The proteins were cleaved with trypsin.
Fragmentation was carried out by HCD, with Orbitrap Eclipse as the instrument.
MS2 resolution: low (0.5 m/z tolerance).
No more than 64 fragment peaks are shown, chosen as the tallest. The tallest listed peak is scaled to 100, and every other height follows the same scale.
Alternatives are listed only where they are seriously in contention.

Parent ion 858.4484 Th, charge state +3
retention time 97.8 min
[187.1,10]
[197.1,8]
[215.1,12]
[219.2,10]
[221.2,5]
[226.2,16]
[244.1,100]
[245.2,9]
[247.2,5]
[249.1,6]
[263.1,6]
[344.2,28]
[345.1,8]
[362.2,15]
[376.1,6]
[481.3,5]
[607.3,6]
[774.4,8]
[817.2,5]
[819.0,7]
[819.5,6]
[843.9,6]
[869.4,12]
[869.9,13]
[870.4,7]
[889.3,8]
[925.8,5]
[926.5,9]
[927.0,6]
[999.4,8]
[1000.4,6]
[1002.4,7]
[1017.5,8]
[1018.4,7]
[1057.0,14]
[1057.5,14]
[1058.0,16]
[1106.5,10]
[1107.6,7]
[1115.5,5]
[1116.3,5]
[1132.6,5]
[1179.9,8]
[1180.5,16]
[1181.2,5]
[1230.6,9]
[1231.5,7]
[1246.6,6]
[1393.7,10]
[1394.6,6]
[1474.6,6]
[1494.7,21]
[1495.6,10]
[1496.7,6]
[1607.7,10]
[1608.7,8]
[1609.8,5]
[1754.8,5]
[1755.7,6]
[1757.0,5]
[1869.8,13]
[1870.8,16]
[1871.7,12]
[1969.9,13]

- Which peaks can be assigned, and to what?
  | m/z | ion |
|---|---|
| 187.1 | a2 |
| 197.1 | b2-18 |
| 215.1 | b2 |
| 226.2 | y2-18 |
| 244.1 | y2 |
| 344.2 | b3-18 |
| 362.2 | b3 |
| 819.0 | y13^2 |
| 869.9 | y14^2 |
| 889.3 | y7 |
| 1017.5 | y8 |
| 1057.5 | y17^2 |
| 1106.5 | y18^2 |
| 1115.5 | y9-17 |
| 1132.6 | y9 |
| 1180.5 | y19^2 |
| 1230.6 | y20^2 |

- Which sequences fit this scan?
  LTFVDFLTYDILDQNRIFDPK - firm